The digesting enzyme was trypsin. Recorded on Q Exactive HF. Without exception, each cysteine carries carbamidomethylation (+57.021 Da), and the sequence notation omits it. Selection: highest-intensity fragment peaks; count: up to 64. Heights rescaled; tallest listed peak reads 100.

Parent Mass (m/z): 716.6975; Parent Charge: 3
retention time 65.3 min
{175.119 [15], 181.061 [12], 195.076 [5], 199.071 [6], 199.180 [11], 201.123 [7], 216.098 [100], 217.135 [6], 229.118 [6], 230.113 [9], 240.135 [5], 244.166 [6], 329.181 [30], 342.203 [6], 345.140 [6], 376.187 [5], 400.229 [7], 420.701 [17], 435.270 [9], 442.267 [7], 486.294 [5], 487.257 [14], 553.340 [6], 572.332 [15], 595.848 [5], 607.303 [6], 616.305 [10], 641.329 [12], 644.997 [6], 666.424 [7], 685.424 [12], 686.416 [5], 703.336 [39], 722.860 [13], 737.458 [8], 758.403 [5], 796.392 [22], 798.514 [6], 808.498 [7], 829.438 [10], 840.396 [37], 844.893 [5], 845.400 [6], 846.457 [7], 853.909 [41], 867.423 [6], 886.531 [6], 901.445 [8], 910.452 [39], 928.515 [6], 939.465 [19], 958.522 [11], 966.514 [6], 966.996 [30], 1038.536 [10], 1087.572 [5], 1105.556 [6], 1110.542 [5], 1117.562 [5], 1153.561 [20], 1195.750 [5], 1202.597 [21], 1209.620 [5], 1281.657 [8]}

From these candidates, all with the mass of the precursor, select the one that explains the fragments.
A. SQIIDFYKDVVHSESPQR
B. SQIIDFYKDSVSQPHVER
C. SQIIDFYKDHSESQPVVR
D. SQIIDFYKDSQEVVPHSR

Chosen: A (SQIIDFYKDVVHSESPQR).

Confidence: near certain, 99%
Assignments:
y1	175.119
b2-NH3	199.071
int(ID-CO)	201.123
b2	216.098
int(ID)	229.118
b3	329.181
int(IID)	342.203
int(IDF)	376.187
y3	400.229
y7++	420.701
b4	442.267
y4	487.257
y15+++	607.303
y5	616.305
y11++	641.329
y16+++	644.997
y6	703.336
y12++	722.860
y13++	796.392
y7	840.396
y14-NH3++	845.400
y14++	853.909
b7	867.423
y15-H2O++	901.445
y15++	910.452
y8	939.465
y16++	966.996
y9	1038.536
b9	1110.542
y10	1153.561
b10	1209.620
y11	1281.657